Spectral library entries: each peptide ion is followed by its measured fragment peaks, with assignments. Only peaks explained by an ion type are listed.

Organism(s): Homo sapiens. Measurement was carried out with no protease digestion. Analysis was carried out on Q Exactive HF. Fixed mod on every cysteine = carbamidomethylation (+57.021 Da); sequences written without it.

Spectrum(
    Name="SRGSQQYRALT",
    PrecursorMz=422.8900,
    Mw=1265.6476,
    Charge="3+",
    peaks=[(101.072, 0.16, "immonium Q"), (102.056, 0.25, "y1-18"), (120.066, 0.48, "y1"), (136.076, 0.50, "immonium Y"), (227.114, 0.11, "b2-17"), (258.630, 0.14, "b5(2+)"), (388.194, 0.14, "b4"), (460.289, 0.12, "y4"), (473.729, 0.11, "b8-17(2+)"), (516.255, 0.29, "b5"), (623.353, 0.44, "y5"), (734.386, 0.10, "y6-17"), (751.411, 0.25, "y6"), (963.477, 0.67, "b8"), (1006.517, 0.52, "a9"), (1034.515, 0.84, "b9"), (1119.604, 1.00, "a10"), (1130.567, 0.18, "b10-17"), (1147.599, 0.80, "b10")]
)
Confidence: very strong, 99%

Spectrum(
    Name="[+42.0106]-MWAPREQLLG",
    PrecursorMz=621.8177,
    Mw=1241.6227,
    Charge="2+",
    peaks=[(86.097, 0.78, "immonium L/I"), (102.055, 0.02, "immonium E"), (104.053, 0.04, "immonium M"), (146.064, 0.04, "a1"), (159.092, 0.41, "immonium W"), (174.059, 0.03, "b1"), (189.124, 0.16, "y2"), (258.124, 0.06, "int. WA"), (360.138, 0.27, "b2"), (431.176, 0.06, "b3"), (511.262, 0.06, "int. PREQ"), (624.346, 0.15, "int. PREQL"), (737.429, 0.04, "int. PREQLL"), (812.464, 0.99, "y7"), (883.502, 0.37, "y8"), (913.432, 0.05, "a7"), (941.429, 0.56, "b7"), (1026.519, 0.54, "a8"), (1054.514, 1.00, "b8"), (1069.575, 0.07, "y9")]
)
Confidence: very strong, 99%